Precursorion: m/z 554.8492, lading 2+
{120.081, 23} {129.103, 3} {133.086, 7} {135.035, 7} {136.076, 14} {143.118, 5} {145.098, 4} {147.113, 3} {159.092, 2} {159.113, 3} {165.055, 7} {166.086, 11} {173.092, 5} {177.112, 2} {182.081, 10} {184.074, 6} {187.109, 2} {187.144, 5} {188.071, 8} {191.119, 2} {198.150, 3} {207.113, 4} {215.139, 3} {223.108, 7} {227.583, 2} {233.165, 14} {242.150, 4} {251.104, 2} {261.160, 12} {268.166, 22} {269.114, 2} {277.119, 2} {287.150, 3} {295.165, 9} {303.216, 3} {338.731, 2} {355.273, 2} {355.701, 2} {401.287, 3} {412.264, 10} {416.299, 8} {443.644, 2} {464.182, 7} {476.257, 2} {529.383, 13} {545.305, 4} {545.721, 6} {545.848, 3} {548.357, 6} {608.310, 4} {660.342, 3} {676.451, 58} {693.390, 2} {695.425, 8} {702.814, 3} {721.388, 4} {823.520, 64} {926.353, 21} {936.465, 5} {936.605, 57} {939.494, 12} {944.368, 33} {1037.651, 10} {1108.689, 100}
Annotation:
147.113  y1
303.216  y2
416.299  y3
529.383  y4
676.451  y5
338.731  y5^2+
823.520  y6
412.264  y6^2+
936.605  y7
1037.651  y8
173.092  b2
129.103  y1-18
268.166  b3-18
145.098  a2
545.848  p-18^2+
1108.689  p
187.144  internal-TL-28
215.139  internal-TL
233.165  internal-LF-28
261.160  internal-LF
120.081  immonium F
Interpretation: ATLFFILRK (very high, 99%)
Modified residues: none; Formula: C55H89N13O11; Precursor error: +3.1 ppm; Share of listed intensity explained: 62%; Cleavages seen: 8 of 8; Protein match: Mitochondrial ubiquitin ligase activator of NFKB 1 (MUL1, Q969V5); Residues: 253-261; Organism: Homo sapiens

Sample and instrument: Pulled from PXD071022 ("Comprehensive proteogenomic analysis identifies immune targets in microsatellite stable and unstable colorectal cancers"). The sample was taken from Homo sapiens. Recorded for this sample: material: primary tumor tissue (colon); clinical group: gastrointestinal stromal tumor; extract: HLA class I peptides (W6/32 immunoprecipitation). The peptides were measured without protease digestion. Spectrometer: Orbitrap Ascend.